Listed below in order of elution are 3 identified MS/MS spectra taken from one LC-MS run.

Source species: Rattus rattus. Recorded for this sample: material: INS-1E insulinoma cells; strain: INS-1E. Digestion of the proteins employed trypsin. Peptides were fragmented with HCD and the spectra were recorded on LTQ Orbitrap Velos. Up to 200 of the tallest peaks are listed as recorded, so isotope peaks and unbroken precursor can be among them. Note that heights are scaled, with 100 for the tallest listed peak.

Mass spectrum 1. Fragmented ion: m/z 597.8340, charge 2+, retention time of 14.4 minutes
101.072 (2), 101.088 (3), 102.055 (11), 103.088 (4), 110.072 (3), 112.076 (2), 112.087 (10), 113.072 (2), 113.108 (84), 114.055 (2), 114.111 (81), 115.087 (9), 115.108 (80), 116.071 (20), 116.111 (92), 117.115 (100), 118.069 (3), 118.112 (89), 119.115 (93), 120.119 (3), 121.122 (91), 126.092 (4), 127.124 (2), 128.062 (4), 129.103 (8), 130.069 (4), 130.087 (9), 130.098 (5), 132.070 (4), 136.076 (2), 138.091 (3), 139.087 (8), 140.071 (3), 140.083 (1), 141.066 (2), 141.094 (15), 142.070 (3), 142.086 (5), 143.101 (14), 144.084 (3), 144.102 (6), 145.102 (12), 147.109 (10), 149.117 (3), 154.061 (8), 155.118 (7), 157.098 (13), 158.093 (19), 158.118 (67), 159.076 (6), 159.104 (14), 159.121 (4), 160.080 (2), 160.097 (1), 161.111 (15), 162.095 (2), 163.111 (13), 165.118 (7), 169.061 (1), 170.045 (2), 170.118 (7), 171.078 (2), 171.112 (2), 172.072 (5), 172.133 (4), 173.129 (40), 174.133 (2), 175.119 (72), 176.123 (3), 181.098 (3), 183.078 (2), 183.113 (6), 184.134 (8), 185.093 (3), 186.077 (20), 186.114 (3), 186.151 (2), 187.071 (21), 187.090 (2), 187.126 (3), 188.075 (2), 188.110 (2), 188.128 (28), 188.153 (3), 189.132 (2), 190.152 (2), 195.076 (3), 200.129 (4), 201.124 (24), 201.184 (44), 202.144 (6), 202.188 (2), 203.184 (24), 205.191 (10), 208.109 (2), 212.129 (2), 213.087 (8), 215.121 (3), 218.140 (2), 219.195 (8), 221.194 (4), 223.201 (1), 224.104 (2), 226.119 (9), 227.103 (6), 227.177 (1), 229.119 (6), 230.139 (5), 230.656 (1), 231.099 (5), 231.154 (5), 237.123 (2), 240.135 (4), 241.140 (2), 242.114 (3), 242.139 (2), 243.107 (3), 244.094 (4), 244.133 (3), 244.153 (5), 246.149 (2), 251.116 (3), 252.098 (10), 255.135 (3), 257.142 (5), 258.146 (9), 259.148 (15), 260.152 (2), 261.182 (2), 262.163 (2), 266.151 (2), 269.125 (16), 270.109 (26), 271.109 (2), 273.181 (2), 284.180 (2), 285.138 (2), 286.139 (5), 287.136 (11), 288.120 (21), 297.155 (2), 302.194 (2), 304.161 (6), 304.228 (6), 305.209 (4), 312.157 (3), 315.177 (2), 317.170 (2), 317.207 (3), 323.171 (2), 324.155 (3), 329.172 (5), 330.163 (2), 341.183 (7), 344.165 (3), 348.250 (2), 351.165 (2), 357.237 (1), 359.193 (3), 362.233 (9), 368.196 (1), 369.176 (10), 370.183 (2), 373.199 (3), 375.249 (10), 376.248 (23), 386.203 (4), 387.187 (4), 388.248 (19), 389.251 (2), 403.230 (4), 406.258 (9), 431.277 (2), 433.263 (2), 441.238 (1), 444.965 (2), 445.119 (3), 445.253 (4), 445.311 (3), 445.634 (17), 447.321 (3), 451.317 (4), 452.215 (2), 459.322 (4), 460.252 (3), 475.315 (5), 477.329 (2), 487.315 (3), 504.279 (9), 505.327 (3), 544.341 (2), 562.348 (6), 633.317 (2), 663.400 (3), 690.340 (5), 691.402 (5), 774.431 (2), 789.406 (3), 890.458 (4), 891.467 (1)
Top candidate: [+304.2054]-TVGETVER (99%)
Calculated mass: 1193.6559 Da
Cleavages seen: 7 of 7
Interpreted peaks:
175.119  y1
304.161  y2
403.230  y3
504.279  y4
633.317  y5
317.170  y5++
690.340  y6
789.406  y7
406.258  b1
505.327  b2
562.348  b3
691.402  b4
158.093  y1-NH3
287.136  y2-NH3
386.203  y3-NH3
244.133  y4-NH3++
487.315  b2-H2O
544.341  b3-H2O
774.431  b5-H2O
477.329  a2
663.400  a4
102.055  Imm-E
112.087  Imm-R-NH3
305.209  whole tag
113.108  reporter
114.111  reporter
115.108  reporter
116.111  reporter
117.115  reporter
118.112  reporter
119.115  reporter
120.119  reporter
121.122  reporter
176.123  y1 M+1

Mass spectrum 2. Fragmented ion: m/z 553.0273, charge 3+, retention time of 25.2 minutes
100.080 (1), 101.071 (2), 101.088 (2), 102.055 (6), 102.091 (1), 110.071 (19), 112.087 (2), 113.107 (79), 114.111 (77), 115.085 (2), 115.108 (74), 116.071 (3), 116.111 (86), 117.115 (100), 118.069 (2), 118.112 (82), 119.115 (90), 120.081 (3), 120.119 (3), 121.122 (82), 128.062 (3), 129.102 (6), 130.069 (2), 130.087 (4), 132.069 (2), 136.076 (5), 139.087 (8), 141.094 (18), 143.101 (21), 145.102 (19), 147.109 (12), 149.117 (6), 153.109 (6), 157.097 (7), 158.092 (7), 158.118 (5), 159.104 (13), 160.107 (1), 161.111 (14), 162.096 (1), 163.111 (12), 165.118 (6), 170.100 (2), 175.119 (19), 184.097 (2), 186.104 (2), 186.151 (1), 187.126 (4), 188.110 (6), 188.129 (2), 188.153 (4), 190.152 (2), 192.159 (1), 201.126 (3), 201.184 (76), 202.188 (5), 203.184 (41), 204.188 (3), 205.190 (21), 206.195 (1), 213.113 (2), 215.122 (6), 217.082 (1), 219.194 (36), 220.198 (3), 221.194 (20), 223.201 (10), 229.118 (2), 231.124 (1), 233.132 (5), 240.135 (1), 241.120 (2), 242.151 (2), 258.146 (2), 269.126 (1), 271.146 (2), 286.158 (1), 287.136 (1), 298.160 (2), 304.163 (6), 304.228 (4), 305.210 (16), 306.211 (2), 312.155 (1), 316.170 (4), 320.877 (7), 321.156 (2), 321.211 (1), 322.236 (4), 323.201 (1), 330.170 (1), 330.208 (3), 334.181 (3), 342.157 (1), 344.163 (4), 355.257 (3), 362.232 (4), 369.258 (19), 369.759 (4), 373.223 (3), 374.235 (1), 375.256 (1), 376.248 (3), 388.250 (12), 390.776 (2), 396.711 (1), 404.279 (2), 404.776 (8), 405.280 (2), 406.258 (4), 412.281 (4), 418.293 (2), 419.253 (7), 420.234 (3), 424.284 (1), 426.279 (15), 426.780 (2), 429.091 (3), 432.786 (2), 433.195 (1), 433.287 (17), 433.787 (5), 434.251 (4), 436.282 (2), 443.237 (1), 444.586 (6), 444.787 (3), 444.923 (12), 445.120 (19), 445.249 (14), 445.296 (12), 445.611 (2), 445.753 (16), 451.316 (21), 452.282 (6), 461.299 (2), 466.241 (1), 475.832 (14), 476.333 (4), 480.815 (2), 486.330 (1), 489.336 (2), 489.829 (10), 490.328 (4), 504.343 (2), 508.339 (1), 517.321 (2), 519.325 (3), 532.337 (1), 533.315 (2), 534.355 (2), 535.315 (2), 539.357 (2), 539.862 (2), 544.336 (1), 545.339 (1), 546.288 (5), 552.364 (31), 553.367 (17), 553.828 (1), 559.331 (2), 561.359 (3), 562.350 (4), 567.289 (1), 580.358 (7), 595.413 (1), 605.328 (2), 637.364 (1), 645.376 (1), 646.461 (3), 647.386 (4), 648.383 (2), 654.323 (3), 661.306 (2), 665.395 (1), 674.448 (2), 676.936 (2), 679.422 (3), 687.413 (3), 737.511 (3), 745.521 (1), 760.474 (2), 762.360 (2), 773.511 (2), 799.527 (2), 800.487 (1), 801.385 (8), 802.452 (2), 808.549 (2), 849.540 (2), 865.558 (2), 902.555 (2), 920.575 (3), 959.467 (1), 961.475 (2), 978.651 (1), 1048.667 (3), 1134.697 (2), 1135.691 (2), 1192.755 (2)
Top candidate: [+304.2054]-K[+304.2054]AGLVEK[+304.2054] (90%)
Calculated mass: 1656.0702 Da
Cleavages seen: 6 of 6
Interpreted peaks:
451.316  y1
580.358  y2
679.422  y3
849.540  y5
920.575  y6
737.511  b1
369.258  b1++
808.549  b2
404.776  b2++
865.558  b3
433.287  b3++
978.651  b4
489.829  b4++
539.357  b5++
562.350  y2-H2O
388.250  y4-NH3++
902.555  y6-H2O
452.282  y6-NH3++
424.284  b3-H2O++
480.815  b4-H2O++
102.055  Imm-E
305.210  whole tag
113.107  reporter
114.111  reporter
115.108  reporter
116.111  reporter
117.115  reporter
118.112  reporter
119.115  reporter
120.119  reporter
121.122  reporter
306.211  whole tag M+1
369.759  b1++ M+1
405.280  b2++ M+1
433.787  b3++ M+1
490.328  b4++ M+1
539.862  b5++ M+1

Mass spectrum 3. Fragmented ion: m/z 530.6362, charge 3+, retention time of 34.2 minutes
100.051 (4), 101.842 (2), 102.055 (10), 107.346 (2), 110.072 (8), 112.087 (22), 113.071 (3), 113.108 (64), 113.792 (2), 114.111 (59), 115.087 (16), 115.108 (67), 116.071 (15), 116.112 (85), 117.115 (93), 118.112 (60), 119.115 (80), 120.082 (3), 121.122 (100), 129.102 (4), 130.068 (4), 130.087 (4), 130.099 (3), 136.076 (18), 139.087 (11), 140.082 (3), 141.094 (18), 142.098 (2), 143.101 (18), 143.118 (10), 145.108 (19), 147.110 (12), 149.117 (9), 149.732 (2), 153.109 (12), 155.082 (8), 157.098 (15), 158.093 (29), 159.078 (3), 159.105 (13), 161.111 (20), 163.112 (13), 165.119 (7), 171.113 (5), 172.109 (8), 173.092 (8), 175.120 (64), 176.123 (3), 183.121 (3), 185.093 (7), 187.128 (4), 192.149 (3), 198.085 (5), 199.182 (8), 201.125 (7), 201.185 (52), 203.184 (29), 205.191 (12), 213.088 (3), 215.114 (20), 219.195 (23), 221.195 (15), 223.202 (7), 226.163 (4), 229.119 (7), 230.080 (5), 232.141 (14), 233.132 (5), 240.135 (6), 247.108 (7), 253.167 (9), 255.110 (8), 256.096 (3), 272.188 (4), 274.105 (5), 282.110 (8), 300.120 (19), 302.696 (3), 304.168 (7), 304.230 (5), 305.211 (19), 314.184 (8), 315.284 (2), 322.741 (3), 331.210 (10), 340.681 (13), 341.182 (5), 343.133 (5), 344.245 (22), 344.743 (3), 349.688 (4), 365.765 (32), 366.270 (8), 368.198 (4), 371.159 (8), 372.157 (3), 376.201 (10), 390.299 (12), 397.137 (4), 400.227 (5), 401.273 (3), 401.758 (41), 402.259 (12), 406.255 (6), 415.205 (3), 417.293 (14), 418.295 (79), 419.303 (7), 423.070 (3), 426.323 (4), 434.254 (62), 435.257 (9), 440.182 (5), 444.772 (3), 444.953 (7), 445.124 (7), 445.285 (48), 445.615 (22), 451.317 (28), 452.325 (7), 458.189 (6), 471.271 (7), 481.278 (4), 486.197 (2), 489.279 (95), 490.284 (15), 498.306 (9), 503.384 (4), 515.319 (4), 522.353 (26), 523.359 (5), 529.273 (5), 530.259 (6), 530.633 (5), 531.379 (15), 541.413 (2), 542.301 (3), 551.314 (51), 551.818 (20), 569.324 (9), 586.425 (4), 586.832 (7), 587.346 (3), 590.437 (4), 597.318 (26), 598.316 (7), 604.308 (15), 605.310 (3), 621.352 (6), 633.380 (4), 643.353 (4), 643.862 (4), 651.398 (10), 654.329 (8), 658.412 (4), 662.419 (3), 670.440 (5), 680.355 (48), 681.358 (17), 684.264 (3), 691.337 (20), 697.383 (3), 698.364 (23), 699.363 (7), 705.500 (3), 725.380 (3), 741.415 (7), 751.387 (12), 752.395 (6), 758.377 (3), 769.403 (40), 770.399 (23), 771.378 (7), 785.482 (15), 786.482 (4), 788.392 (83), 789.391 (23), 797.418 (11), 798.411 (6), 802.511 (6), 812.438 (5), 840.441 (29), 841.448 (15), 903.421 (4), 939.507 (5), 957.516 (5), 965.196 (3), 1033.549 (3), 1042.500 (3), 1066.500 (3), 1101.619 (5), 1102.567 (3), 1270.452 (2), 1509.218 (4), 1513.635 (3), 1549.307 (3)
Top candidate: [+304.2054]-LLRDPSDASVGR (99%)
Calculated mass: 1588.8840 Da
Cleavages seen: 10 of 11
Interpreted peaks:
175.120  y1
232.141  y2
331.210  y3
489.279  y5
604.308  y6
691.337  y7
788.392  y8
903.421  y9
418.295  b1
344.245  b3++
802.511  b4
401.758  b4++
1101.619  b7
551.314  b7++
586.832  b8++
158.093  y1-NH3
215.114  y2-NH3
314.184  y3-NH3
400.227  y4-H2O
471.271  y5-H2O
1042.500  y10-NH3
785.482  b4-NH3
542.301  b7-H2O++
621.352  b9-H2O++
390.299  a1
503.384  a2
530.633  precursor+++
256.096  internal SDA-H2O
274.105  internal SDA
282.110  internal DPS-H2O
300.120  internal DPS
371.159  internal PSDA
458.189  internal PSDAS
112.087  Imm-R-NH3
305.211  whole tag
113.108  reporter
114.111  reporter
115.108  reporter
116.112  reporter
117.115  reporter
118.112  reporter
119.115  reporter
121.122  reporter
176.123  y1 M+1
344.743  b3++ M+1
372.157  internal PSDA M+1
402.259  b4++ M+1
419.303  b1 M+1
490.284  y5 M+1
551.818  b7++ M+1
605.310  y6 M+1
786.482  b4-NH3 M+1
789.391  y8 M+1
Probable second peptide in the scan: [+304.2054]-EYTAAVEAK[+304.2054]/3 at m/z 530.64, with y1 451.317, y2 522.353, b2 597.318, y3 651.398, b3 698.364, b4 769.403, b5 840.441, b6 939.507